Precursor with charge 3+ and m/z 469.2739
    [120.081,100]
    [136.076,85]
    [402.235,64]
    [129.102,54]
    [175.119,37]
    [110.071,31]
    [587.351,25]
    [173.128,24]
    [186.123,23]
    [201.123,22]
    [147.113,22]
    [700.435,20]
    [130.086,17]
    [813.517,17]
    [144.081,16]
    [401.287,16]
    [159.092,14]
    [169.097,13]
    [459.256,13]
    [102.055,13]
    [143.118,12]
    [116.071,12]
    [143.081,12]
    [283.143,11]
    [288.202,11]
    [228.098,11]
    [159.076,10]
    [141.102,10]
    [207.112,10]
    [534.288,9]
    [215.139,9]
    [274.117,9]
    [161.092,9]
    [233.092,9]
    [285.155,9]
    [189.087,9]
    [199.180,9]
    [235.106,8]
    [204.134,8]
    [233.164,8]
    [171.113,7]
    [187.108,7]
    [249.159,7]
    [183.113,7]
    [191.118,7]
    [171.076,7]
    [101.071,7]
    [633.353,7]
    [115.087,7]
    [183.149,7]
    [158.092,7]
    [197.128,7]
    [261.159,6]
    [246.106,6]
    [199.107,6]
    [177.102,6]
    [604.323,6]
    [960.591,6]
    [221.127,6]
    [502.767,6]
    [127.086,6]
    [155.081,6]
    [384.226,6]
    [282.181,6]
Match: ISTGSFLIK[Carbamidomethyl]PGTK
Conf.: 0.75
Fragment ions: y2-NH3^2 = 116.071, imm(F) = 120.081, y1-H2O = 129.102, y1-NH3 = 130.086, y1 = 147.113, a2 = 173.128, b2-H2O = 183.113, b2 = 201.123, internal STG-H2O = 228.098, internal STG = 246.106, y4-H2O = 384.226, y4 = 402.235, y5 = 587.351, y6 = 700.435, y7 = 813.517, y8 = 960.591

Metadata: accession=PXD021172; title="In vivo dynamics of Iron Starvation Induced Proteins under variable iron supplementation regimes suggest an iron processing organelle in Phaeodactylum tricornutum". This one is from Phaeodactylum tricornutum. Recorded for this sample: material: cells. Digestion enzyme: trypsin. For these measurements the instrument was Q Exactive Plus.